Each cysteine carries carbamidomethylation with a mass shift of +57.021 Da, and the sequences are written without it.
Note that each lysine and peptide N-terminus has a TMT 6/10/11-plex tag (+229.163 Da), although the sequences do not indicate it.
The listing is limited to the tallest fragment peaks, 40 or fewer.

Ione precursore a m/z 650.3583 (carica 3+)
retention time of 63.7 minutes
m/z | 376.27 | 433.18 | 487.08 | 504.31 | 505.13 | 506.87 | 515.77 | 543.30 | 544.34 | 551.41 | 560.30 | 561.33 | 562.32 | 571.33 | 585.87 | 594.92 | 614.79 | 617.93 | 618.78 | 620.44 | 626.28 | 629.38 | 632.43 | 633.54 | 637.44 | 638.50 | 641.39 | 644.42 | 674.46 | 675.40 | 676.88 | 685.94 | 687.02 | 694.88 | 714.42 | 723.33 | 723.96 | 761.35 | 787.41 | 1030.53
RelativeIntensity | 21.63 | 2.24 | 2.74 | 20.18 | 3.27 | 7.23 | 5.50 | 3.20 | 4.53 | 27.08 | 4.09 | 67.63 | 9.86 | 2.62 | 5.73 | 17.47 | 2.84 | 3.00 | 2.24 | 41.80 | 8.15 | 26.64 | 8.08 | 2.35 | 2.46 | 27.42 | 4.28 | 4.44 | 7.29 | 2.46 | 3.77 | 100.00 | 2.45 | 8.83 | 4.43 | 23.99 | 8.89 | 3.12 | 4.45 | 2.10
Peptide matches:
1. AEPVSSTEASSLGQK: 0.99
Modifications: only the fixed ones
Calculated mass: 1948.0519 Da
Intensity explained: 80%
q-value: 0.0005
Species: Homo sapiens
Neutral mass: 1948.053 Da
Stretches of unproven order: A1-V4, S5-E8
Assignments:
ion	m/z
y1	376.27
y2	504.31
y2 M+1	505.13
b8-H2O²⁺	506.87
y3-H2O	543.30
y3-NH3	544.34
b9²⁺	551.41
y3	561.33
y3 M+1	562.32
b10-H2O²⁺	585.87
b10²⁺	594.92
b4	626.28
b11-H2O²⁺	629.38
b11²⁺	638.50
y4	674.46
y4 M+1	675.40
b12-H2O²⁺	685.94
b12²⁺	694.88
b13-H2O²⁺	714.42
b13²⁺	723.33
y5	761.35
b14²⁺	787.41
b8	1030.53

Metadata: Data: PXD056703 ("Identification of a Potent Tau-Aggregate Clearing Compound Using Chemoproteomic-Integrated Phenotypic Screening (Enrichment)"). The sample comes from Homo sapiens. Chemoproteomic target identification for a tau-aggregate clearing compound: SH-SY5Y cells were treated with photoaffinity/alkyne probe compounds with or without excess competitor compound, and probe-labelled proteins were enriched and quantified by TMT multiplexing. The study aims to find the protein targets (e.g. ER thioredoxin-domain proteins) that mediate tau aggregate clearance. Digestion was done with trypsin. Acquired on Orbitrap Fusion Lumos with CID. Fragment masses are of low resolution, good to about 0.5 m/z.